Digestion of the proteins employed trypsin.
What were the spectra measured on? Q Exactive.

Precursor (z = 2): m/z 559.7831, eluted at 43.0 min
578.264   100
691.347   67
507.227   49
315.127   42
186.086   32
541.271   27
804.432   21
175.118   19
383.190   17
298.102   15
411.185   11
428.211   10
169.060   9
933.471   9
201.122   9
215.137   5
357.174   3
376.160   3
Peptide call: ANELLAGGW[Dioxidation]R
Confidence: high
Mods: dioxidation on W9; Molecular formula: C48H75N15O16; Monoisotopic mass: 1117.5516 Da; Mass error: +0.0 ppm; Explained intensity: 87%; Precursor neutral mass: 1117.552 Da; Order not shown by the fragments: A1-N2, G7-W9
Peak assignments: 175.118 y1, 507.227 y4, 578.264 y5, 691.347 y6, 804.432 y7, 933.471 y8, 186.086 b2, 315.127 b3, 428.211 b4, 376.160 y2-NH3, 169.060 b2-NH3, 298.102 b3-NH3, 411.185 b4-NH3, 357.174 internal-NEL